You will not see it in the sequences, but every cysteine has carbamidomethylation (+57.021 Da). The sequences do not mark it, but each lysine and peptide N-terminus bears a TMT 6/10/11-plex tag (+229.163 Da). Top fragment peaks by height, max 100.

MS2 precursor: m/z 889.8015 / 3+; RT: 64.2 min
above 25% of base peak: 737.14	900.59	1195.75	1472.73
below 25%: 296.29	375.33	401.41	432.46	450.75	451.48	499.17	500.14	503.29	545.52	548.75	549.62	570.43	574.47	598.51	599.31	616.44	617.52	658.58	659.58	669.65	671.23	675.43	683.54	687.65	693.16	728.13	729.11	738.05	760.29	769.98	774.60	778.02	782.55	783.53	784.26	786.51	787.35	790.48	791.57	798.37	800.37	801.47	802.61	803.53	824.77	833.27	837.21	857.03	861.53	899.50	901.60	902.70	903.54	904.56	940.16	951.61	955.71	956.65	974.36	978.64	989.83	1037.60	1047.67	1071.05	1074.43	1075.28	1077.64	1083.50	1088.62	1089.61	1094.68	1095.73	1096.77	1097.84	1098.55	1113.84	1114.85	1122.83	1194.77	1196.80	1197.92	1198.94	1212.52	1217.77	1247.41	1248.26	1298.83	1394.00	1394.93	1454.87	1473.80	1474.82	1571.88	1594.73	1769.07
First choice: MAIAANVPVVPGTENALDTAQEAR
Confidence in the match: very strong, 99%
PTMs: only the fixed ones; Molecular formula: C111[13C]4H192N31[15N]O38S; Calculated monoisotopic mass: 2666.3901 Da; Precursor mass error: -2.8 ppm; Bond coverage: 13 of 23; Species: Pelagomonas calceolata; Neutral mass: 2666.383 Da
Fragment annotation:
y(3) +EAR: 375.33
y(4) +Q: 503.29
y(5) +A: 574.47
y(7) +DT: 790.48
y(8) +L: 903.54
y(10) +NA: 1088.62
y(11) +E: 1217.77
y(14) +PGT: 1472.73
y(14)^2: 737.14
y(15) +V: 1571.88
y(15)^2: 786.51
b(2) +MA: 432.46
b(4) +IA: 616.44
b(6) +AN: 801.47
b(7) +V: 900.59
b(7)^2: 450.75
b(9) +PV: 1096.77
b(10) +V: 1195.75
b(19)^2: 1047.67
y(14)-H2O^2: 728.13
b(6)-H2O: 783.53
b(4)-H2O or b(10)^2: 598.51
y(7) iso1: 791.57
b(6) iso1: 802.61
b(7) iso1: 901.60
y(8) iso1: 904.56
y(10) iso1: 1089.61
b(9) iso1: 1097.84
b(10) iso1: 1196.80
y(14) iso1: 1473.80

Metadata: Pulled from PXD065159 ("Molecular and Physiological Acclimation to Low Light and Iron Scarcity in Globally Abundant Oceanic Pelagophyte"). Organism: Pelagomonas calceolata. Experimental condition: strain: CCMP1756; material: cells; medium: Aquil synthetic seawater; mixed conditions: iron replete, deplete and resupply at high and low light, day and night, plus pooled reference; fraction: 10. Digested with trypsin. Fragmentation was carried out by CID, with LTQ Orbitrap Velos as the instrument. The fragment scans are low resolution (about ±0.5 m/z).